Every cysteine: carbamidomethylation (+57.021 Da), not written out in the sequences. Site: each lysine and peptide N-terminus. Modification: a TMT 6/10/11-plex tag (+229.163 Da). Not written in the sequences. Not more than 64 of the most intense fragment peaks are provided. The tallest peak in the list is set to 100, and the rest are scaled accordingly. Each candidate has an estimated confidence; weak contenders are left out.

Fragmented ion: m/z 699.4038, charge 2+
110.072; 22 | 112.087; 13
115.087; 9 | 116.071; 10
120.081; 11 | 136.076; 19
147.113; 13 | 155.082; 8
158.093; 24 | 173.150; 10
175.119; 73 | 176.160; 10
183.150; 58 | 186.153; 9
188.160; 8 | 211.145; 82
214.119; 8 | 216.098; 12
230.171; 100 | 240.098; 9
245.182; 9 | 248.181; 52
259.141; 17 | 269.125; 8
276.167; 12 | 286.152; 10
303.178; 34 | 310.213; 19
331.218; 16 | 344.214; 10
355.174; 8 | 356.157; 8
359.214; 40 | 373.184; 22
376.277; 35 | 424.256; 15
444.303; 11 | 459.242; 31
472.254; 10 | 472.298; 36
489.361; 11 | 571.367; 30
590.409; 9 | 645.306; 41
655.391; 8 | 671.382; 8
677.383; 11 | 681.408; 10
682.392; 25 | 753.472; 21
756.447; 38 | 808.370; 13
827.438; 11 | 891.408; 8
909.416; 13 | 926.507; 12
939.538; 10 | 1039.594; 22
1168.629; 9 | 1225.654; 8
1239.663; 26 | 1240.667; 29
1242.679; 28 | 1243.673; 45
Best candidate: ELVQGPIEQR
P(correct): 99%
Mods: only the fixed ones
Formula: C58[13C]4H105N16[15N]O19
Precursor mass error: +3.8 ppm
Bond coverage: 6 of 9
Precursor neutral mass: 1396.793 Da
Order not fixed by the main ion series: Q4-G5, P6-E8
Peak assignments:
110.072; 22 none | 112.087; 13 imm R-17
115.087; 9 none | 116.071; 10 none
120.081; 11 none | 136.076; 19 none
147.113; 13 none | 155.082; 8 none
158.093; 24 y1-17 | 173.150; 10 none
175.119; 73 y1 | 176.160; 10 none
183.150; 58 none | 186.153; 9 none
188.160; 8 none | 211.145; 82 none
214.119; 8 none | 216.098; 12 none
230.171; 100 tag ion | 240.098; 9 none
245.182; 9 none | 248.181; 52 none
259.141; 17 none | 269.125; 8 none
276.167; 12 none | 286.152; 10 y2-17
303.178; 34 y2 | 310.213; 19 none
331.218; 16 a1 | 344.214; 10 none
355.174; 8 none | 356.157; 8 none
359.214; 40 b1 | 373.184; 22 none
376.277; 35 none | 424.256; 15 none
444.303; 11 a2 | 459.242; 31 none
472.254; 10 none | 472.298; 36 b2
489.361; 11 none | 571.367; 30 b3
590.409; 9 none | 645.306; 41 none
655.391; 8 none | 671.382; 8 none
677.383; 11 none | 681.408; 10 b4-18
682.392; 25 b4-17 | 753.472; 21 none
756.447; 38 b5 | 808.370; 13 none
827.438; 11 y7 | 891.408; 8 none
909.416; 13 none | 926.507; 12 y8
939.538; 10 none | 1039.594; 22 y9
1168.629; 9 none | 1225.654; 8 none
1239.663; 26 none | 1240.667; 29 none
1242.679; 28 none | 1243.673; 45 none

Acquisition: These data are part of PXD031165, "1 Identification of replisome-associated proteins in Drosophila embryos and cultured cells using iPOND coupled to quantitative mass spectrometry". Sample source (organism): Drosophila melanogaster. Recorded for this sample: extract: iPOND streptavidin pull-down of EdU-labelled nascent chromatin; multiplexed conditions: EdU pulse and thymidine chase replicates. The protease used was trypsin. Note that fragmentation was by HCD.